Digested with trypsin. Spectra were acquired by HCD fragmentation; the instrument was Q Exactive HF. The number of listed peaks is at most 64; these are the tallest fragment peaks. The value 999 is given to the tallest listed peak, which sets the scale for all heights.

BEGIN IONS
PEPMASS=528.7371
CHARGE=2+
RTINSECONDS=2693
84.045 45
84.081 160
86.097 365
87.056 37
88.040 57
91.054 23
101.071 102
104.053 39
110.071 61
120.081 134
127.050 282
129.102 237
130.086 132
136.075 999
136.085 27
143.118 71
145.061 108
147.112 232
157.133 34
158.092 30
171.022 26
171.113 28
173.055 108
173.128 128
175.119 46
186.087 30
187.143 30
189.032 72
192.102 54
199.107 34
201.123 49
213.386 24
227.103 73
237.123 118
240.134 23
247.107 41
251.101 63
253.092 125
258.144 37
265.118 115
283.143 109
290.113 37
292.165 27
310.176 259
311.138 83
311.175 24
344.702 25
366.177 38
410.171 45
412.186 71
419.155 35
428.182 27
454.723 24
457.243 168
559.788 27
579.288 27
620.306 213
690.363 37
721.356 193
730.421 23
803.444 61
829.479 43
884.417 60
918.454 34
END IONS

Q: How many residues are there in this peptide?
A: It has 8 residues.

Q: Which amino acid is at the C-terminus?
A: Lysine [K].

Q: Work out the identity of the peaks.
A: 147.112 y1+ +K | 310.176 y2+ +Y | 457.243 y3+ +F | 620.306 y4+ +Y | 721.356 y5+ +T | 884.417 y6+ +Y | 173.055 b2+ +GD | 129.102 y1-H2O+ | 130.086 y1-NH3+ | 292.165 y2-H2O+ | 419.155 b4-H2O+ | 145.061 a2+ | 237.123 internal YT-CO | 247.107 internal YT-H2O | 265.118 internal YT | 283.143 internal YF-CO | 311.138 internal YF | 410.171 internal YTY-H2O | 412.186 internal TYF | 428.182 internal YTY | 84.081 imm. K-NH3 | 88.040 imm. D | 120.081 imm. F | 136.075 imm. Y

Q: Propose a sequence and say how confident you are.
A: GDYTYFYK
Conf.: 99%
Also possible: none in contention